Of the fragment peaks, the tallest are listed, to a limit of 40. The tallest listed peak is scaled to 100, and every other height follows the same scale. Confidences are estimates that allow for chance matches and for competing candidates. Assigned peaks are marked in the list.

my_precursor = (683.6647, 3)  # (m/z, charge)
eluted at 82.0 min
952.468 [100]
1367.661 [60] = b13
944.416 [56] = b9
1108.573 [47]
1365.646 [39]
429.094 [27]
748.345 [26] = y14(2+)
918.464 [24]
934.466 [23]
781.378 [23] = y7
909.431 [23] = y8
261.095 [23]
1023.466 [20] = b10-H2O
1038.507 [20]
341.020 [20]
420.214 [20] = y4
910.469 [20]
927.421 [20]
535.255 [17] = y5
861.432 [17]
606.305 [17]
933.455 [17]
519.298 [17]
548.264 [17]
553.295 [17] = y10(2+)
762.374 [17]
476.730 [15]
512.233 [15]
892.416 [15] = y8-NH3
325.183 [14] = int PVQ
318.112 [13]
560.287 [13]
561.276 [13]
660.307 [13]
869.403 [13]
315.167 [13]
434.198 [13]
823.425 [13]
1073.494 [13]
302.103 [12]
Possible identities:
- VPELDSSSEPVQVFDGSTR	0.90
Chemical formula: C87H137N23O34
Calculated monoisotopic mass: 2047.9698 Da
Precursor error: +1.2 ppm
Intensity explained: 32%
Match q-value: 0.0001
Stretches of unproven order: V1-D5, S6-E9, P10-V11, G16-R19

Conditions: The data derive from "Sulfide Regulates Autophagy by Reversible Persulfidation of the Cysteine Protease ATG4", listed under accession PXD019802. In terms of species, the sample is from Arabidopsis thaliana. The sample was digested using trypsin. Recorded on TripleTOF 5600.